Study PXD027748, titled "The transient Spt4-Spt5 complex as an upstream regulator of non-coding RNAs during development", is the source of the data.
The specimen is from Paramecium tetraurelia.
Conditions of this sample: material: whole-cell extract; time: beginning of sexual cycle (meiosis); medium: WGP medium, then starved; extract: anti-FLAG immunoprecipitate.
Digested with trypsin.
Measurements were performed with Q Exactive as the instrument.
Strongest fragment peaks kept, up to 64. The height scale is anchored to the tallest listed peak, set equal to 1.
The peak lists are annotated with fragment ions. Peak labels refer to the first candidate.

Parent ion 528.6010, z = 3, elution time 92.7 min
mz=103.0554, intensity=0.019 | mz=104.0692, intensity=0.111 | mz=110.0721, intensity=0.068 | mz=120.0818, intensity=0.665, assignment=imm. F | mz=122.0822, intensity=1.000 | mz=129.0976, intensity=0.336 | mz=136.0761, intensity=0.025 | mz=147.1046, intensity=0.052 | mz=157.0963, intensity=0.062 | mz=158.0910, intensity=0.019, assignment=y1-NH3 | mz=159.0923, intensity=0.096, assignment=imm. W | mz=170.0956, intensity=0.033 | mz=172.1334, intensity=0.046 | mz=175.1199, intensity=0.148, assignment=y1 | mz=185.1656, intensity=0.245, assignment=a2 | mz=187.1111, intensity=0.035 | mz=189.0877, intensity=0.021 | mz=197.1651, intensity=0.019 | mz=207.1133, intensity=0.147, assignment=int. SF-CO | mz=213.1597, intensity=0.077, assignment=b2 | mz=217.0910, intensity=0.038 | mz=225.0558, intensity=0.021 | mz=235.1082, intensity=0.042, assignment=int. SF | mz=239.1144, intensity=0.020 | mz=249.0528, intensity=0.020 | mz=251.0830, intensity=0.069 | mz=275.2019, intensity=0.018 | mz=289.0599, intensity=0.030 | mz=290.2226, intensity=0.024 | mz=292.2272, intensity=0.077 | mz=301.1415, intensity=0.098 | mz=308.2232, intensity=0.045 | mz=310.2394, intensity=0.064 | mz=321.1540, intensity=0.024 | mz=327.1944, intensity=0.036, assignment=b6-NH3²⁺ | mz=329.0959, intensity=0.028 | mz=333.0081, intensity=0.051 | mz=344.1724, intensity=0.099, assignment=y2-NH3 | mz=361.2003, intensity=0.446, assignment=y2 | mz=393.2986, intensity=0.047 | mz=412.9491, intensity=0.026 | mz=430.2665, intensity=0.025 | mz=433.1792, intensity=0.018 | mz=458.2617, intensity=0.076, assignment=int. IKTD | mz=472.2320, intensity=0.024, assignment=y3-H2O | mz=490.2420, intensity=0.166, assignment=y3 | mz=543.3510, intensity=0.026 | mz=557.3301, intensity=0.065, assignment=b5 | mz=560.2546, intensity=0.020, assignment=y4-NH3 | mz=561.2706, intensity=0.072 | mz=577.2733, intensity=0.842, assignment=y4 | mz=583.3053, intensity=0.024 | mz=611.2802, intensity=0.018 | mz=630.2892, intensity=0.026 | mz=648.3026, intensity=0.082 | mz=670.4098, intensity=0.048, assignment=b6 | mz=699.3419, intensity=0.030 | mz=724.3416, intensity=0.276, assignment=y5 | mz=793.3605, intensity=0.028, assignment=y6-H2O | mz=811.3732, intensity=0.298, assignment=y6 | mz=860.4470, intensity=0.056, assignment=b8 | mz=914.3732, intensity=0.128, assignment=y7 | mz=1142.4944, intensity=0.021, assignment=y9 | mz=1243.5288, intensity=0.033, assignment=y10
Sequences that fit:
1. VIKTDLCSFSEWR (firm, 99%)
Elemental formula: C71H110N18O21S; Calculated mass: 1582.7814 Da; Precursor mass error: -0.1 ppm; Matched intensity: 59%; Bond coverage: 11 of 12; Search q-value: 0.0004